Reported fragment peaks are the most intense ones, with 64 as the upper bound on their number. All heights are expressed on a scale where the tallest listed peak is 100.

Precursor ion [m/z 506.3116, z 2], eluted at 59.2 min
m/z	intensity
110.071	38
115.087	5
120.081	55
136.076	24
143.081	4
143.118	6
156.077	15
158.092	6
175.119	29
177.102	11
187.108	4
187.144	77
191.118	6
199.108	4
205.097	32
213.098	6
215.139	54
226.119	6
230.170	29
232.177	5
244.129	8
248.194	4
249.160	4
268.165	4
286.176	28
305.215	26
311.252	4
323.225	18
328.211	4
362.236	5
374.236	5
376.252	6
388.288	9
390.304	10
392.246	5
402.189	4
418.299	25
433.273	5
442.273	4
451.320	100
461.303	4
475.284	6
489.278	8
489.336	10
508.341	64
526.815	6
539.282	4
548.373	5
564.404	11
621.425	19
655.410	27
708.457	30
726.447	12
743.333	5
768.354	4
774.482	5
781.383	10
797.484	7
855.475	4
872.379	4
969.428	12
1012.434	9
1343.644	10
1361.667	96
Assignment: TLAAFGK[+304.2071]
Estimated probability: 98%
Elemental formula: C41[13C]7H79N9[15N]2O12 | Calculated monoisotopic mass: 1010.6085 Da | Cleavages seen: 5 of 6 | Protein: MKIAA0225 protein (Nup205, Q6ZQG1) | Residues: 708-714 | Taxon: Mus musculus | Neutral mass: 1010.609 Da | Stretches of unproven order: T1-L2
Fragment matches: 451.320 = y1, 187.144 = a2, 508.341 = y2, 120.081 = immonium F, 215.139 = b2, 205.097 = int(FG), 286.176 = b3, 655.410 = y3, 305.215 = tag ion, 726.447 = y4, 177.102 = int(FG-CO), 797.484 = y5, 115.087 = int(AA-CO), 268.165 = b3-H2O, 143.081 = int(AA)

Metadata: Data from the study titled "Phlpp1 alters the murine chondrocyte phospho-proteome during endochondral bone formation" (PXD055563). organism=Mus musculus. Peptides were produced with trypsin as the protease. Source instrument: Orbitrap Fusion Lumos.